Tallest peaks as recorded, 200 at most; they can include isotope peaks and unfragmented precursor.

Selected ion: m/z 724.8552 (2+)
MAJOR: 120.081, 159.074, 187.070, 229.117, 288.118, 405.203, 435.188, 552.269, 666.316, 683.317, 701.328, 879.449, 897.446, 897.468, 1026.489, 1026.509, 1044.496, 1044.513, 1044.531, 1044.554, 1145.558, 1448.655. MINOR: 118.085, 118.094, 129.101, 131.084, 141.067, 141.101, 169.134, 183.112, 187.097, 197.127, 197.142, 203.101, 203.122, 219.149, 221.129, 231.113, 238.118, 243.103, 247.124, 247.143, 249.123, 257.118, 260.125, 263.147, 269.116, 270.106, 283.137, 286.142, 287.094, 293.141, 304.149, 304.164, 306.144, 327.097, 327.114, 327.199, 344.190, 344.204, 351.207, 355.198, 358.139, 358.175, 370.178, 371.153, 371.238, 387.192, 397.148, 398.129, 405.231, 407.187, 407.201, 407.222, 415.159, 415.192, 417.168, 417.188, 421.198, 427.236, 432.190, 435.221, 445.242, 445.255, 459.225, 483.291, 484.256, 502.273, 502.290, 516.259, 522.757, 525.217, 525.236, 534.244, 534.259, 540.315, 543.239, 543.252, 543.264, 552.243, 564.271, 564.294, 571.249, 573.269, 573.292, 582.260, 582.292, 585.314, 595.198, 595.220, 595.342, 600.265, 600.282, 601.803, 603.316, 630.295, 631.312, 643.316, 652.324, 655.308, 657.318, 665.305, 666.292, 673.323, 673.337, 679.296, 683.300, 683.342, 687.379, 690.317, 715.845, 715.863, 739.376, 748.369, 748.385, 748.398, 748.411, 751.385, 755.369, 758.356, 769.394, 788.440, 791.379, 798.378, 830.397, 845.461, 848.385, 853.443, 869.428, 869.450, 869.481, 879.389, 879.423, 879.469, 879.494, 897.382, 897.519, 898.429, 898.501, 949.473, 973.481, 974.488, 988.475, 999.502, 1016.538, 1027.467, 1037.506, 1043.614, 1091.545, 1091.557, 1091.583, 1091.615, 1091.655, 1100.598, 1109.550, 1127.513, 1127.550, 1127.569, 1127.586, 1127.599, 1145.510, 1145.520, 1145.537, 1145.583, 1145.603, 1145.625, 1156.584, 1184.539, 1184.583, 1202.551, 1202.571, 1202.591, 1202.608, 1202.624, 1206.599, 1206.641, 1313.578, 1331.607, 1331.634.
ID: AGNDGKGTPVFTGEV
How sure: firm, 99%
Formula: C62H97N17O23
Calculated monoisotopic mass: 1447.6943 Da
Precursor error: +1.1 ppm
Backbone bonds with an ion: 12 of 14
From protein: Cation-independent mannose-6-phosphate receptor (IGF2R, P11717)
Location: 438-452
Neutral mass: 1447.696 Da
Explained peaks: 118.085 y1, 120.081 immonium F, 187.070 int. GE, 219.149 int. VF-CO, 221.129 int. FT-CO, 229.117 y2-H2O, 231.113 int. FT-H2O, 247.143 int. VF, 249.123 int. FT, 286.142 y3-H2O, 288.118 int. TGE, 304.149 y3, 306.144 int. FTG, 355.198 int. GTPV, 358.139 b4, 358.175 int. DGKG, 387.192 y4-H2O, 397.148 b5-H2O, 398.129 b5-NH3, 405.203 y4, 415.159 b5, 415.192 int. NDGK, 435.188 int. FTGE, 522.757 b11^2, 525.236 b6-H2O, 534.259 y5-H2O, 543.252 b6, 552.269 y5, 564.271 b12-H2O^2, 573.292 b12^2, 582.260 b7-H2O, 600.282 b7, 601.803 b13^2, 631.312 int. PVFTGE, 652.324 y13-NH3^2, 657.318 b14-H2O^2, 666.316 b14^2, 683.317 b8-H2O, 701.328 b8, 715.863 precursor-H2O^2, 748.385 y7, 798.378 b9, 869.450 a10, 879.423 b10-H2O, 897.446 b10, 1016.538 y10-H2O, 1026.509 b11-H2O, 1044.513 b11, 1091.583 y11, 1127.550 b12-H2O, 1145.558 b12, 1184.583 b13-H2O, 1202.571 b13, 1206.599 y12, 1331.634 b14

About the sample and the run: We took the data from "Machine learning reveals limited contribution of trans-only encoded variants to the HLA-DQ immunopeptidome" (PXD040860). The sample was prepared from Homo sapiens. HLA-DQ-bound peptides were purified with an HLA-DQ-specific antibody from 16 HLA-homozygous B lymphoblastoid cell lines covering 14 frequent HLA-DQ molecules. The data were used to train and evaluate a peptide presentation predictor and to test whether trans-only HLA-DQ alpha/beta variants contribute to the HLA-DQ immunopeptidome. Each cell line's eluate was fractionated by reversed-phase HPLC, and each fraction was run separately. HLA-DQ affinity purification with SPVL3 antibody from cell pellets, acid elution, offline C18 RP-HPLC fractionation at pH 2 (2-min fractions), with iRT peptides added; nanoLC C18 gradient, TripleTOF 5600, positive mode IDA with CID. Conditions of this sample: run type: fraction series; strain: IHW09090; material: HLA-homozygous B lymphoblastoid cells; medium: RPMI with 15% fetal bovine serum and sodium pyruvate; extract: HLA-DQ-bound peptides (SPVL3 antibody affinity eluate); fraction: RP-HPLC fraction 19. The analysis was done without digesting the sample with a protease. Data were collected on TripleTOF 5600.